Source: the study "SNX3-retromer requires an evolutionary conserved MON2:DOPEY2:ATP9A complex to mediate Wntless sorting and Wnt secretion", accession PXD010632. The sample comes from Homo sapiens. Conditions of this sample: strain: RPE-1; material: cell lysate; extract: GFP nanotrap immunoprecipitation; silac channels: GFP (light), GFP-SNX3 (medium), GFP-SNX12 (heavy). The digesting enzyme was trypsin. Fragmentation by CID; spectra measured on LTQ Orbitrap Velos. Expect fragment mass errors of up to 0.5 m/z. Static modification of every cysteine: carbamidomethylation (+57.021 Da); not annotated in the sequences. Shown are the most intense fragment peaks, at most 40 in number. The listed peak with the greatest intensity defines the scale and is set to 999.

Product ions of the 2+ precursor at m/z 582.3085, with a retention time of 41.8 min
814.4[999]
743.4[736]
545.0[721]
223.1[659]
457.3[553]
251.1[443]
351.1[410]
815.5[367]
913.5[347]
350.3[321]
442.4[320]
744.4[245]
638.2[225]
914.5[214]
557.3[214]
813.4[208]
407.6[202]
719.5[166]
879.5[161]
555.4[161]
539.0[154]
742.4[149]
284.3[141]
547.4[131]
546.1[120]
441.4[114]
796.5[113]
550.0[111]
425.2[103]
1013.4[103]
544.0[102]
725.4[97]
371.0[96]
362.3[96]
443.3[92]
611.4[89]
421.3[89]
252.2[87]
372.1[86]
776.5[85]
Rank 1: SYVAWDR(+6)EK(+4) [99%]
Modifications: a heavy SILAC label on R7 and a SILAC label on K9
Monoisotopic mass: 1162.6016 Da
From protein: DNA-dependent protein kinase catalytic subunit (PRKDC, P78527)
Position in protein: 882-890
Order taken from the database: R7-E8
Fragment matches: y6 (814.4); y5 (743.4); a2 (223.1); y7++ (457.3); b2 (251.1); y6 isotope (815.5); y7 (913.5); b3 (350.3); y3 (442.4); y5 isotope (744.4); y7 isotope (914.5); y4 (557.3); y6++ (407.6); y8++ (539.0); y6-H2O (796.5); y3-NH3 (425.2); b8 (1013.4); y5-H2O (725.4); y3 isotope (443.3); b4 (421.3)